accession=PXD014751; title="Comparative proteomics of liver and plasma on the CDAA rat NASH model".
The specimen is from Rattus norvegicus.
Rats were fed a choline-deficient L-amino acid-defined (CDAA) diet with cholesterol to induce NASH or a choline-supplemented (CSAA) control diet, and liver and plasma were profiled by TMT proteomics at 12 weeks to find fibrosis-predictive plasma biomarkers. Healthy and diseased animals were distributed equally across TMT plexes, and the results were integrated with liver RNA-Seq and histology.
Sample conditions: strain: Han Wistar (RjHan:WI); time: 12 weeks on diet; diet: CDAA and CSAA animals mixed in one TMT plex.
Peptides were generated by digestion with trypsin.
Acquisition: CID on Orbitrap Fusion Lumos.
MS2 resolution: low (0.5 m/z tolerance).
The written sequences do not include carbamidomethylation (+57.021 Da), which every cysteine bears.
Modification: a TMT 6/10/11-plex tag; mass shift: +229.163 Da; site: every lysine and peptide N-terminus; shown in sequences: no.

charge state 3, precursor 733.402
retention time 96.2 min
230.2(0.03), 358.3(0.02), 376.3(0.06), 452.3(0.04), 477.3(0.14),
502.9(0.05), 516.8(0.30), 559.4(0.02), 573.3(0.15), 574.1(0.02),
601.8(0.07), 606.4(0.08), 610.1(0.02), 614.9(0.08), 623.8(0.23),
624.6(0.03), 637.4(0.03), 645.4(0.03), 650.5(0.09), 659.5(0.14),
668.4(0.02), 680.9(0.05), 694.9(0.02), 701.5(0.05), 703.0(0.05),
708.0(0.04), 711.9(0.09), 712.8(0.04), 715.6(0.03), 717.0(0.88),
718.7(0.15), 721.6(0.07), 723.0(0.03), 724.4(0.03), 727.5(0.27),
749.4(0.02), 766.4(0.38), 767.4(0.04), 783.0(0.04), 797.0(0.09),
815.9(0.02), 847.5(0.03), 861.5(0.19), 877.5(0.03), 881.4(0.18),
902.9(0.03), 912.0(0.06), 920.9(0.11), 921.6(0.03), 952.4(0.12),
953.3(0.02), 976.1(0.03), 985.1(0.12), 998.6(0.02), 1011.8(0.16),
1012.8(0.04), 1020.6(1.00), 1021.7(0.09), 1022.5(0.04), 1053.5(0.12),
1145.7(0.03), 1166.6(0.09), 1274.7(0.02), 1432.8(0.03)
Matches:
  QSKTELTADCETK 0.99
Formula: C84[13C]12H163N20[15N]3O32S; Intensity explained: 57%; Bond coverage: 11 of 12; Order not fixed by the main ion series: K3-T4
Fragment annotation:
y_1+: 376.3
b_4++: 452.3
b_5++: 516.8
b_6++: 573.3
y_3+: 606.4
b_7-H2O++: 614.9
b_7++: 623.8
b_8-H2O++: 650.5
b_8++: 659.5
b_9-H2O++: 708.0
b_9++: 717.0
p-H2O+++: 727.5
y_4-NH3+: 749.4
y_4+: 766.4
y_4+ M+1: 767.4
b_10++: 797.0
b_11++: 861.5
y_11++: 877.5
y_5+: 881.4
y_12++: 920.9
y_6+: 952.4
y_6+ M+1: 953.3
y_7+: 1053.5
b_6+: 1145.7
y_8+: 1166.6
b_9+: 1432.8